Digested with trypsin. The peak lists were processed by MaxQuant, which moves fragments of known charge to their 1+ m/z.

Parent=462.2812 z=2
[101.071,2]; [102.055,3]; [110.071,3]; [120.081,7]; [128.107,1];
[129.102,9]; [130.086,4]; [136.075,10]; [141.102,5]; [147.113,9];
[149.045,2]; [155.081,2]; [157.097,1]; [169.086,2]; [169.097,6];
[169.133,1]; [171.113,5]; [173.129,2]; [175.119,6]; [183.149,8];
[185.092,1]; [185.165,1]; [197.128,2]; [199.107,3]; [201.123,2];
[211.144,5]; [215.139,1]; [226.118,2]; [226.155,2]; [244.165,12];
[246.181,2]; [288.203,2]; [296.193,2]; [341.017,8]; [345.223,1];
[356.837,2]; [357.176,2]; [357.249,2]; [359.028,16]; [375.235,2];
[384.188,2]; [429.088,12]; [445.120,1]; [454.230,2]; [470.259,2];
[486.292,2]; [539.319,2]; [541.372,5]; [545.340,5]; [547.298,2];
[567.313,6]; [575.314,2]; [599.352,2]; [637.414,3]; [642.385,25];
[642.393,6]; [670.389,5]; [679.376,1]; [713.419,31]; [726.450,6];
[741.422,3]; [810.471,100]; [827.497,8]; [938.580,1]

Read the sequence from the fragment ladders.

Charge 2+ and m/z 462.2812 put the neutral mass of the precursor at 922.548 Da.

Reading the y ions from the C-terminus, with water plus a proton (19.018) as the start:
y1 147.113: +128.095 = K
y2 244.165: +97.052 = P
y3 357.249: +113.084 = L/I
y4 486.292: +129.043 = E
y? 642.385: +156.093 = a gap consistent with R, or G + V
y? 713.419: +71.034 = A
y? 810.471: +97.052 = P
Whole peptide (MH+) minus the last y ion: 113.08 = L/I

b ions in order from the N-terminus, measured from a proton (1.007):
b2 211.144: +210.137 = a gap consistent with L/I + P
b? 567.313: +356.169 = unidentified residues
Subtracting water and the last b ion from MH+: 338.23 = unidentified residues

Reading, N- to C-terminus: LPA[gap 156.093]ELPK (unresolved stretches are given as masses). L stands for leucine or isoleucine, which have the same mass.

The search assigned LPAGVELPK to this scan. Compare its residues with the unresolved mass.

GV accounts for the 156.093 gap (calc. 156.090).
Peptide mass: 922.549 Da (calculated).

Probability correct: 99%
Labelled peaks:
y1 +K 147.113
y2 +P 244.165
y3 +L 357.249
y4 +E 486.292
y6 +GV 642.385
y7 +A 713.419
y8 +P 810.471
b2 +LP 211.144
b6 567.313
y1-18 129.102
y1-17 130.086
y2-18 226.155
a2 183.149
a6 539.319
int. PA-28 141.102
int. GV 157.097
int. PA 169.097
int. PAG 226.118
int. AGVE 357.176
int. PAGVE 454.230
imm. E 102.055